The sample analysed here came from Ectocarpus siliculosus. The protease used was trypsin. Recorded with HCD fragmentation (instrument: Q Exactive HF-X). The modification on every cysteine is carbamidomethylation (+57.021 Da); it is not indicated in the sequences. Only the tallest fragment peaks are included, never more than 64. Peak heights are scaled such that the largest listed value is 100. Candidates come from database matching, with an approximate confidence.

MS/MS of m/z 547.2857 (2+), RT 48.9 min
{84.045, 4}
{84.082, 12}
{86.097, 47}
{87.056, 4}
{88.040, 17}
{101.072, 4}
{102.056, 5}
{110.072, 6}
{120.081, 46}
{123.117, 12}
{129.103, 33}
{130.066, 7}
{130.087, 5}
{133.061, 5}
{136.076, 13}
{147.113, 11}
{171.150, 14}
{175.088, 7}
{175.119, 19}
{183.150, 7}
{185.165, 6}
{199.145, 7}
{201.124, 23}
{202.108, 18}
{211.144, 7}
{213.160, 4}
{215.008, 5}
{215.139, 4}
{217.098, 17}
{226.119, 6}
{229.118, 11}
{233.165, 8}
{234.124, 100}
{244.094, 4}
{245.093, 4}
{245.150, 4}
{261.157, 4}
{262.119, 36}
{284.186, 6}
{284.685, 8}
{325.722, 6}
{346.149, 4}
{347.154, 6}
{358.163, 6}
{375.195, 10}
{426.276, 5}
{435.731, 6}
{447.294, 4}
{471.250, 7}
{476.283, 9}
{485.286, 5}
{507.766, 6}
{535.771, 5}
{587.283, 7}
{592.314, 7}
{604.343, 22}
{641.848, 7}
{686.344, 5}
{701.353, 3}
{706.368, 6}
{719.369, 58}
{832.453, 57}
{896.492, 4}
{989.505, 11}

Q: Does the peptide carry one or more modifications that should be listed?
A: No reportable modification.

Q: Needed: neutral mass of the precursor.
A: That works out to 1092.557 Da: (m/z − 1.00728) × 2.

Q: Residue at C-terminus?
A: Arginine (R).

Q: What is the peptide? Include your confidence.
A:
1) NFIDQTSIR (prob. 99%)

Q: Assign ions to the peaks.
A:
imm Q-NH3: 84.045
imm L/I: 86.097
a1: 87.056
imm D: 88.040
imm Q: 101.072
imm F: 120.081
y1: 175.119
internal-SI: 201.124
internal-ID: 229.118
a2: 234.124
internal-DQ: 244.094
b2-NH3: 245.093
b2: 262.119
y4: 476.283
y5: 604.343
y6-H2O: 701.353
y6: 719.369
y7: 832.453

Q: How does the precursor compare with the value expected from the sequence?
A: With a calculated m/z of 547.2855, the error comes to +0.4 ppm.

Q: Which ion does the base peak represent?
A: m/z: 234.124 | Ion: a2 | Description: the first 2 residues (NF), charge 1+, minus CO

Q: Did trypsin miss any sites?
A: The peptide contains none.